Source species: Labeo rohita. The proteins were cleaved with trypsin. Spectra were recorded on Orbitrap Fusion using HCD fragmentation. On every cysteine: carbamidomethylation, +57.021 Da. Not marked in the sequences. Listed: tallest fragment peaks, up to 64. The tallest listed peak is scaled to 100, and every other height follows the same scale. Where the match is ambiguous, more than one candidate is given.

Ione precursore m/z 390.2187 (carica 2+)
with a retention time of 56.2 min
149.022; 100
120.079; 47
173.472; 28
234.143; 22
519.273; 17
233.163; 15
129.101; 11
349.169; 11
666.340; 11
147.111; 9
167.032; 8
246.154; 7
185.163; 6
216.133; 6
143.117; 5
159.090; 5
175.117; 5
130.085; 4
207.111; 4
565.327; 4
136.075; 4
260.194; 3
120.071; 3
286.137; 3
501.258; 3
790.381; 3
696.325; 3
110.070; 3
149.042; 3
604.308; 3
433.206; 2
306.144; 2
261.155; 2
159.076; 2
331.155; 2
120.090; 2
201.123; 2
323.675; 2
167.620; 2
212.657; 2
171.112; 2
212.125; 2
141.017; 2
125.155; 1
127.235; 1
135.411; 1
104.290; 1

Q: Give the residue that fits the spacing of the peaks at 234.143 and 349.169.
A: Observed difference: 115.026. Matching residue: aspartate (D). Residue mass: 115.027.

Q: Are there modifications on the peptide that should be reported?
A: None to report.

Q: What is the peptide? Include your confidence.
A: LFGIDSK
Probability: 0.95

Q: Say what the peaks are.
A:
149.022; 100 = ?
120.079; 47 = F immonium
173.472; 28 = ?
234.143; 22 = y2
519.273; 17 = y5
233.163; 15 = a2
129.101; 11 = y1-H2O
349.169; 11 = y3
666.340; 11 = y6
147.111; 9 = y1
167.032; 8 = ?
246.154; 7 = ?
185.163; 6 = ?
216.133; 6 = y2-H2O
143.117; 5 = ?
159.090; 5 = ?
175.117; 5 = ?
130.085; 4 = y1-NH3
207.111; 4 = ?
565.327; 4 = ?
136.075; 4 = ?
260.194; 3 = ?
120.071; 3 = ?
286.137; 3 = int. GID
501.258; 3 = y5-H2O
790.381; 3 = ?
696.325; 3 = ?
110.070; 3 = ?
149.042; 3 = ?
604.308; 3 = ?
433.206; 2 = int. FGID
306.144; 2 = ?
261.155; 2 = b2
159.076; 2 = ?
331.155; 2 = y3-H2O
120.090; 2 = ?
201.123; 2 = ?
323.675; 2 = ?
167.620; 2 = ?
212.657; 2 = ?
171.112; 2 = ?
212.125; 2 = ?
141.017; 2 = ?
125.155; 1 = ?
127.235; 1 = ?
135.411; 1 = ?
104.290; 1 = ?

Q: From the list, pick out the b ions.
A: b2.

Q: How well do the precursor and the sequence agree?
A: Referenced to the computed m/z of 390.2185, the error is +0.4 ppm.